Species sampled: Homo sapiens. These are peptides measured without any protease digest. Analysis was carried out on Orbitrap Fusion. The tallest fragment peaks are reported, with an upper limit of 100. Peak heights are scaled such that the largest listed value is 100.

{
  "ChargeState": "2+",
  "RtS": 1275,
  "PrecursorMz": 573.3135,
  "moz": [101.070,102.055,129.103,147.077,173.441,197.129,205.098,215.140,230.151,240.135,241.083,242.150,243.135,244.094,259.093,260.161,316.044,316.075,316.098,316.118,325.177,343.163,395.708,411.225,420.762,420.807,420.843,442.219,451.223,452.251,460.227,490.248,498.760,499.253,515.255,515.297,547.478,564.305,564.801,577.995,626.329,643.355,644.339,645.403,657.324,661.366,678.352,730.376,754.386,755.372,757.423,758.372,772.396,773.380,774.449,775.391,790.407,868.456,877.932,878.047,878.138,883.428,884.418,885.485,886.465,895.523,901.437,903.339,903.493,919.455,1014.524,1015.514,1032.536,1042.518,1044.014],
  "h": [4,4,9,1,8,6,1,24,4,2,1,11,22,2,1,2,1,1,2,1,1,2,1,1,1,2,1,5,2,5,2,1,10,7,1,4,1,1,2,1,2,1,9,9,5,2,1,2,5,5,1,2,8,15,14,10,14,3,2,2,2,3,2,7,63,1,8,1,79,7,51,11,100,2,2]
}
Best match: IEEERTKQI - 99%
Elemental formula: C48H84N14O18
Monoisotopic mass: 1144.6088 Da
Precursor error: +3.2 ppm
Explained intensity: 73%
Cleavages seen: 8 of 8
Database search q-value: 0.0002
Explained peaks: {"260.161": "y2", "645.403": "y5", "774.449": "y6", "903.493": "y7", "452.251": "y7(2+)", "1032.536": "y8", "243.135": "b2", "657.324": "b5", "758.372": "b6", "886.465": "b7", "1014.524": "b8", "242.150": "y2-H2O", "757.423": "y6-NH3", "885.485": "y7-H2O", "1015.514": "y8-NH3", "868.456": "b7-H2O", "498.760": "b8-H2O(2+)", "499.253": "b8-NH3(2+)", "215.140": "a2", "730.376": "a6", "564.305": "precursor-H2O(2+)", "564.801": "precursor-NH3(2+)", "230.151": "internal TK", "241.083": "internal EE-H2O", "259.093": "internal EE", "515.297": "internal ERTK", "101.070": "immonium Q", "102.055": "immonium E"}